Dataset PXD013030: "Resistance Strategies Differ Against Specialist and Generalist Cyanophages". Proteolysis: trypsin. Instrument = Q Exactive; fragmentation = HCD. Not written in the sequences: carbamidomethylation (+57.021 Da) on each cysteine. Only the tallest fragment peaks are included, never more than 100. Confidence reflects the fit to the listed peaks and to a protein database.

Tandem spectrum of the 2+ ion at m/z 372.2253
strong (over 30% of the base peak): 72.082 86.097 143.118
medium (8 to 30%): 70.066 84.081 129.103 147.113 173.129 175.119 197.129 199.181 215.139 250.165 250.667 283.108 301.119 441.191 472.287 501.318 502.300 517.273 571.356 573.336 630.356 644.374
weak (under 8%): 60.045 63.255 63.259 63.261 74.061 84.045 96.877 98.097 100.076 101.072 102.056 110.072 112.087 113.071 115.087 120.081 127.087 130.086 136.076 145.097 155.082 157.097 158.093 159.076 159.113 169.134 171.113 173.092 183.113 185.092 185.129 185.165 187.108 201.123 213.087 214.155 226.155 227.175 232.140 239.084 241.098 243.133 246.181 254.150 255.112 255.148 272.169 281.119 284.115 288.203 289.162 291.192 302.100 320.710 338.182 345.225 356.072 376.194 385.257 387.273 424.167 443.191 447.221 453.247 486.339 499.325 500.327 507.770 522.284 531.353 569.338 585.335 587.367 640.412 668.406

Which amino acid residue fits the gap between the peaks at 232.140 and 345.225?
The gap comes to 113.085. The residue that fits is leucine or isoleucine (L/I), residue mass 113.084.

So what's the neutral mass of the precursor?
Using (m/z − 1.00728) × 2, the mass is 742.436 Da.

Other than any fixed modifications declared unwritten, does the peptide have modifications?
No, nothing to report.

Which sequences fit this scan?
IGDLLGR, probability 90%

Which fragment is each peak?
{"86.097": "immonium L/I", "112.087": "immonium R-17", "143.118": "a2", "158.093": "y1-17", "171.113": "b2", "175.119": "y1", "232.140": "y2", "345.225": "y3", "573.336": "y5", "630.356": "y6"}